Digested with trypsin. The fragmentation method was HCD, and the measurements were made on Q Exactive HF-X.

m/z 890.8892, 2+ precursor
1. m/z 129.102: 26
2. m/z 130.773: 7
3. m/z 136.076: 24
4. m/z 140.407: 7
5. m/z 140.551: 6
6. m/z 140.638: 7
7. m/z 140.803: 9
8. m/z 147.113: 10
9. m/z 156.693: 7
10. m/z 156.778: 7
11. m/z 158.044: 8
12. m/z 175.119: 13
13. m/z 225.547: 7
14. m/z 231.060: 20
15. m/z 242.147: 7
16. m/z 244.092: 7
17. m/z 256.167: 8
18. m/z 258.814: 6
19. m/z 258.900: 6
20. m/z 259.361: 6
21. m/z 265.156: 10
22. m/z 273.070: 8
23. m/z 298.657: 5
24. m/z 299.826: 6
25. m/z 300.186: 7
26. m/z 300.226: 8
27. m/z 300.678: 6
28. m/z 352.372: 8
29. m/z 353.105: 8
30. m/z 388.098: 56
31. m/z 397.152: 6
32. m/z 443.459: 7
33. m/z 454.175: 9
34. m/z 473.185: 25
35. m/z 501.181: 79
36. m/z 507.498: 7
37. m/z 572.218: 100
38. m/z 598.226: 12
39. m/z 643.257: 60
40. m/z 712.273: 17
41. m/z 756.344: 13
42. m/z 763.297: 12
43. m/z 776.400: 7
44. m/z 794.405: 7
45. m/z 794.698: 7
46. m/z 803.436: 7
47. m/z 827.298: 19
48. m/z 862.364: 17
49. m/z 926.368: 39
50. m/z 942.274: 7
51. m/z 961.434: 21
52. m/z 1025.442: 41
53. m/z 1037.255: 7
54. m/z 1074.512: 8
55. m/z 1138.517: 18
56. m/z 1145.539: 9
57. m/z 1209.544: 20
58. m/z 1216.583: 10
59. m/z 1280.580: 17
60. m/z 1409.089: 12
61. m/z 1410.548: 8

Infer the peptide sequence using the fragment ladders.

Precursor m/z 890.8892, charge 2+, neutral mass 1779.764 Da.

y series (read from the C-terminus; start 19.018, water plus a proton):
y1 147.113: +128.095 = K
y3 397.152: +250.039 = a gap consistent with C + M(+15.99)
y4 454.175: +57.023 = G
y6 598.226: +144.051 = a gap consistent with G + S
y7 712.273: +114.047 = N
y8 827.298: +115.025 = D
y9 926.368: +99.070 = V
y10 1025.442: +99.074 = V
y11 1138.517: +113.075 = L/I
y12 1209.544: +71.027 = A
y13 1280.580: +71.036 = A
What remains between the final y ion and the whole peptide (MH+)? 500.19 = an unassigned stretch

b series, reading in from the N-terminus, initial value a proton (1.007):
b1 158.044: +157.037 = D with the terminal +42.01
b2 273.070: +115.026 = D
b3 388.098: +115.028 = D
b4 501.181: +113.083 = L/I
b5 572.218: +71.037 = A
b6 643.257: +71.039 = A
b7 756.344: +113.087 = L/I

So far the sequence reads (ac)-DDDLAALVVDN<gap 144.051>G<gap 250.039>K, with masses in place of the unread parts. L stands for leucine or isoleucine, which have the same mass.

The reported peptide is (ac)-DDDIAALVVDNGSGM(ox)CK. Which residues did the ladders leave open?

- GS: calculated 144.053, observed 144.051
- M(ox)C: calculated 250.045, observed 250.039
Its calculated mass is 1779.766 Da, and the precursor gives 1779.764.

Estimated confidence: very high, 99%
Interpreted peaks: 572.218 (b5), 501.181 (b4), 643.257 (b6), 388.098 (b3), 1025.442 (y10), 926.368 (y9), 129.102 (y1-H2O), 473.185 (a4), 961.434 (y10-CH4SO), 231.060 (internal DD), 1209.544 (y12), 827.298 (y8), 1138.517 (y11), 712.273 (y7), 1280.580 (y13), 862.364 (y9-CH4SO), 756.344 (b7), 763.297 (y8-CH4SO), 598.226 (y6), 147.113 (y1), 454.175 (y4), 273.070 (b2), 158.044 (b1), 256.167 (internal IAA), 397.152 (y3)